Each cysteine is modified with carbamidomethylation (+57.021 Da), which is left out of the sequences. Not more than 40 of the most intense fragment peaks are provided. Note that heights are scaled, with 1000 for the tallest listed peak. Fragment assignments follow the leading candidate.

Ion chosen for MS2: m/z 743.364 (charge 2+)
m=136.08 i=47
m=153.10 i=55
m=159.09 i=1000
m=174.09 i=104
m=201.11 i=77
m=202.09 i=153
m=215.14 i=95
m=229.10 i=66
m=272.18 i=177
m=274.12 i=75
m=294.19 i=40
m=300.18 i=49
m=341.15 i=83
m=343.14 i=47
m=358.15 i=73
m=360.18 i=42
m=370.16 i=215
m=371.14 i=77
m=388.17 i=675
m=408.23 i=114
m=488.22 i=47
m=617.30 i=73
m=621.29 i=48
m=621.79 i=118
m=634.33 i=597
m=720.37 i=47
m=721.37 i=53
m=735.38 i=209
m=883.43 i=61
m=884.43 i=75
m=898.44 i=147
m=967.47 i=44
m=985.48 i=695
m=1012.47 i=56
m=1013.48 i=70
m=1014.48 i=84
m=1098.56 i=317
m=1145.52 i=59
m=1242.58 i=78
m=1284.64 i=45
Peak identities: imm. Y (136.08) | imm. W (159.09) | a2 (174.09) | b2 (202.09) | WI-CO internal (272.18) | SW internal (274.12) | y2 (294.19) | WI internal (300.18) | PEN internal (341.15) | b3-H2O (370.16) | b3-NH3 (371.14) | b3 (388.17) | y3 (408.23) | PENF internal (488.22) | y5-NH3 (617.30) | y5 (634.33) | y6 (735.38) | y7 (898.44) | y8-H2O (967.47) | y8 (985.48) | y9 (1098.56) | y10 (1284.64)
Possible peptides:
1. NSWISYTPENFK, probability 0.99
Matched intensity: 81%
Cleavages seen: 8 of 11
Taxon: Brochothrix thermosphacta
Precursor neutral mass: 1484.713 Da

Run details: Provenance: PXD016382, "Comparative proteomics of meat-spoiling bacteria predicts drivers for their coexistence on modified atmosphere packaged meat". Recorded for this sample: material: bacterial cells; medium: meat simulation medium; time: exponential growth phase. The peptides result from digestion with trypsin. Fragmentation was carried out by HCD, with Q Exactive HF-X as the instrument.